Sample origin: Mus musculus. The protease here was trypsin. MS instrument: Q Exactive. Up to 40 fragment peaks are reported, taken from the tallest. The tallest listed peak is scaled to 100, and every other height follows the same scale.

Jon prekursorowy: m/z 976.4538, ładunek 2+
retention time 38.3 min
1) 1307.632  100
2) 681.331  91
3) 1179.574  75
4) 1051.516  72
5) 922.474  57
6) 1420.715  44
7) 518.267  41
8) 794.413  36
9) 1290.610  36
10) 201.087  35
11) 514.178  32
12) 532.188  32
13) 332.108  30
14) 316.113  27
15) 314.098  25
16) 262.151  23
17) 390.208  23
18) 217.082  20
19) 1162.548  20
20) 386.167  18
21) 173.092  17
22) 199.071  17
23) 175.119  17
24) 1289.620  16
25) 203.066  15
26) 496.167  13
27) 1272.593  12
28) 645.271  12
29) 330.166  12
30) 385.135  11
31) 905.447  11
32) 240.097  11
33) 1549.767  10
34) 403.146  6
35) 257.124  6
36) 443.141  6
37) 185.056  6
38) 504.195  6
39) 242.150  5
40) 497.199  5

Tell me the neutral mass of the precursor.
(m/z − 1.00728) × 2 = 1950.893 Da.

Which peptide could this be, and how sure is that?
  AEDSEIQQEQIYQQSR	confident, 99%

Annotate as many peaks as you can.
173.092: a2; 175.119: y1; 185.056: int DS-H2O; 199.071: int SE-H2O; 201.087: b2; 203.066: int DS; 217.082: int SE; 242.150: int IQ; 257.124: int QQ; 262.151: y2; 314.098: int EDS-H2O; 316.113: b3; 330.166: int SEI; 332.108: int EDS; 385.135: b4-H2O; 386.167: int QQE; 390.208: y3; 403.146: b4; 504.195: a5; 514.178: b5-H2O; 518.267: y4; 532.188: b5; 645.271: b6; 681.331: y5; 794.413: y6; 905.447: y7-NH3; 922.474: y7; 1051.516: y8; 1162.548: y9-NH3; 1179.574: y9; 1289.620: y10-H2O; 1290.610: y10-NH3; 1307.632: y10; 1420.715: y11; 1549.767: y12

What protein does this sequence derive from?
UPF0449 protein C19orf25 homolog (Q9D7E4), residues 52 to 67.